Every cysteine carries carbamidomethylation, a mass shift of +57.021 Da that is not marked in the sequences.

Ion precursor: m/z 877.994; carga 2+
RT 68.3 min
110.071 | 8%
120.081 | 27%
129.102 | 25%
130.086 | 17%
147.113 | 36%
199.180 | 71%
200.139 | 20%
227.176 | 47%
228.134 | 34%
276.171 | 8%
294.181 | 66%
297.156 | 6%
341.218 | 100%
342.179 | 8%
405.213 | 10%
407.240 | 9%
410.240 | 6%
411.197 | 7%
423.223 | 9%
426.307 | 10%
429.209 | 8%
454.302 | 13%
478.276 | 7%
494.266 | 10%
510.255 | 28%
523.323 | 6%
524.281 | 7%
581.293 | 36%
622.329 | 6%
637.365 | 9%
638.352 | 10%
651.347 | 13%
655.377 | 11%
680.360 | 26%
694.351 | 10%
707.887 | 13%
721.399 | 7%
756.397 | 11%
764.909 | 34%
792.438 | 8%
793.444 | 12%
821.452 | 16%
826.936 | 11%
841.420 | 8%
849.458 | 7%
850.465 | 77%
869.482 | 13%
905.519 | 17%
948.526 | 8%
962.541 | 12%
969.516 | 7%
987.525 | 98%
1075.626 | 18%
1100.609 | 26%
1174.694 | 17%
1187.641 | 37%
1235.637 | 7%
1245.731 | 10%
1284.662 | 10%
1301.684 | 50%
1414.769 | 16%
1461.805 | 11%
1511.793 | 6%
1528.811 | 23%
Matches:
1. IINLNSIHGLVASEFK (99%)
Calculated monoisotopic mass: 1753.9727 Da; Intensity explained: 92%; Cleavages seen: 15 of 15
Explained peaks: Imm-H (110.071), Imm-F (120.081), y1-H2O (129.102), y1-NH3 (130.086), y1 (147.113), a2 (199.180), internal-IN-CO (200.139), b2 (227.176), internal-IN (228.134), y2-H2O (276.171), y2 (294.181), b3 (341.218), internal-NLN (342.179), y3-H2O (405.213), internal-HGLV (407.240), y3 (423.223), a4 (426.307), internal-NLNS (429.209), b4 (454.302), y9²⁺ (494.266), y4 (510.255), y5 (581.293), b6-H2O (637.365), b6-NH3 (638.352), y12²⁺ (651.347), b6 (655.377), y6 (680.360), y13²⁺ (707.887), y14-NH3²⁺ (756.397), y14²⁺ (764.909), y7 (793.444), y15²⁺ (821.452), y8 (850.465), precursor-NH3²⁺ (869.482), b8 (905.519), b9 (962.541), y9-H2O (969.516), y9 (987.525), b10 (1075.626), y10 (1100.609), b11 (1174.694), y11 (1187.641), b12 (1245.731), y12-NH3 (1284.662), y12 (1301.684), y13 (1414.769), b14 (1461.805), y14-NH3 (1511.793), y14 (1528.811)

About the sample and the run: Protease for the digest: trypsin. The mass spectrometer used was Orbitrap Exploris 480, with HCD as the fragmentation method.